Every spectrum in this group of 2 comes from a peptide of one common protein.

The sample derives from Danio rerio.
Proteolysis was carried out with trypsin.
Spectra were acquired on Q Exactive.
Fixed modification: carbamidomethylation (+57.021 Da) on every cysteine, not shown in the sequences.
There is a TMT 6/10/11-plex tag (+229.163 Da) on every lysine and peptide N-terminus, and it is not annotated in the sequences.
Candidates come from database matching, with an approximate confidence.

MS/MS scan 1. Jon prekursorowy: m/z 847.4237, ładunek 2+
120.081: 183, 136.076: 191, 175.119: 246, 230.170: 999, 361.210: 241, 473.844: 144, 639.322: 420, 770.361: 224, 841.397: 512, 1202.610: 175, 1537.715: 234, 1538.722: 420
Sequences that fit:
#1 MMFMAPLTGYFR, probability 99%
Assignments: whole tag = 230.17, b5 = 841.40, b3 = 639.32, y1 = 175.12, b1 = 361.21, b4 = 770.36, imm Y = 136.08, imm F = 120.08, y10 = 1202.61

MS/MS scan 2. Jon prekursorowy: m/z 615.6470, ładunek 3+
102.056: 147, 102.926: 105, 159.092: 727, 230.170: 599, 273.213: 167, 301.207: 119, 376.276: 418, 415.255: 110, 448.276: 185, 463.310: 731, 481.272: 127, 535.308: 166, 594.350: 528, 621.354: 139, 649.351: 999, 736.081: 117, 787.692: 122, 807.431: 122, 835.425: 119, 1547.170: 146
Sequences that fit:
#1 AFSNWEDTAMSK, probability 90%
Assignments: b4 = 649.35, y2 = 463.31, imm W = 159.09, whole tag = 230.17, y3 = 594.35, y1 = 376.28, b2 = 448.28, a1 = 273.21, b3 = 535.31, imm E = 102.06, a4 = 621.35, a5 = 807.43, b5 = 835.43, b1 = 301.21

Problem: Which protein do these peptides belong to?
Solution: Microsomal glutathione S-transferase 1 (mgst1.2, B0R1E9).

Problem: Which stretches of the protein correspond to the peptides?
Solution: MMFMAPLTGYFR (24-35), AFSNWEDTAMSK (40-51).

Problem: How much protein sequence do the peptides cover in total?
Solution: The coverage comes to 24 of 152 residues, or 16%.